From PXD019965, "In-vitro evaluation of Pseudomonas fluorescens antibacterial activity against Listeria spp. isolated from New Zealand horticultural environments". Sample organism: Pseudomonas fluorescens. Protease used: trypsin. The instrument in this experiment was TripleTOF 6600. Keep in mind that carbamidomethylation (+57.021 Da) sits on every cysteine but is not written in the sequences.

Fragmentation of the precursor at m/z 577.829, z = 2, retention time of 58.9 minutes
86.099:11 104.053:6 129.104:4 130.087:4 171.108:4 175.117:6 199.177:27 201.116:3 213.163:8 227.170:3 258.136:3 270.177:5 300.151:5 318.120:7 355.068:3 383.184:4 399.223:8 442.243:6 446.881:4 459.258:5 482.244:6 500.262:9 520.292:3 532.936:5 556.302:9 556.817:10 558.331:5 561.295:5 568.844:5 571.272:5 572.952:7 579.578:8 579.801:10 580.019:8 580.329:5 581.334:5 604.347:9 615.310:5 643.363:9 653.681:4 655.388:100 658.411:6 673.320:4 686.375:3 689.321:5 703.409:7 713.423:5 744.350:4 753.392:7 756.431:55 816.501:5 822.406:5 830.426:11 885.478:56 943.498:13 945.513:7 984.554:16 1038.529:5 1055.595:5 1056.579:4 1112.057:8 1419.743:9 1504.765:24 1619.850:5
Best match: VAVETPVNLGR
How sure: 99%
PTMs: none
Molecular formula: C50H87N15O16
Theoretical neutral mass: 1153.6455 Da
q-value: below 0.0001
Organism: Pseudomonas fluorescens
Neutral mass: 1153.643 Da
Order not shown by the fragments: V7-G10
Assignments:
y6: 655.388
y8: 885.478
y7: 756.431
y9: 984.554
imm L/I: 86.099
b5: 500.262
b4: 399.223
y1: 175.117
y4-NH3: 442.243
b3: 270.177
y5: 558.331
y10: 1055.595